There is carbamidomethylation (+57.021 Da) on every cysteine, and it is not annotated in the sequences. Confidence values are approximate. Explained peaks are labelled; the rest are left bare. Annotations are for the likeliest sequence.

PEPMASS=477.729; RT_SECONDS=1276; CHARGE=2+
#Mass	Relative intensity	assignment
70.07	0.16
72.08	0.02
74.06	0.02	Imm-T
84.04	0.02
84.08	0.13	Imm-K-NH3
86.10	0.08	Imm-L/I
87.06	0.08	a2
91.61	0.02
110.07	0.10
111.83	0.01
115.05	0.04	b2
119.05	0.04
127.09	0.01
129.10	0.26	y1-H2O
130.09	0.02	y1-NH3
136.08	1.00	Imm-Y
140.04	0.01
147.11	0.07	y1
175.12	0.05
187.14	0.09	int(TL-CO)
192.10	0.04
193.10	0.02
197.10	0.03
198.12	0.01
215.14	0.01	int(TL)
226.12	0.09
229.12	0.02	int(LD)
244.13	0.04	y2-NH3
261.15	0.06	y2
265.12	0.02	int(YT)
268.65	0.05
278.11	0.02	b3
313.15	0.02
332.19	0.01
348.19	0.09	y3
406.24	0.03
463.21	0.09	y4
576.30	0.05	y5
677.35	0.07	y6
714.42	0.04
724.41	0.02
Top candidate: GGYTLDSNK
Confidence in the match: 99%
Chemical formula: C40H63N11O16
Explained intensity: 74%
Backbone bonds with an ion: 7 of 8
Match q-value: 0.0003
Taxon: Homo sapiens
Neutral mass: 953.443 Da

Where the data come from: The sample under study is from Homo sapiens. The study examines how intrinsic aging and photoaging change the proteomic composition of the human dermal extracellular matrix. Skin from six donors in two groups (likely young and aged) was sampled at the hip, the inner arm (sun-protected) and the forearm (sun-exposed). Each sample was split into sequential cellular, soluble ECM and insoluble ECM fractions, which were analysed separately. Cryo-milled skin was extracted step-wise into a cellular fraction (NaCl/CHAPS), a soluble ECM fraction (chaotrope) and an insoluble ECM fraction (CNBr digest). Each fraction was digested by FASP with trypsin and analysed by nanoLC C18 120-min gradient on an LTQ Orbitrap Velos with top-20 CID. Proteolysis was carried out with trypsin. Mass spectrometer used: LTQ Orbitrap Velos.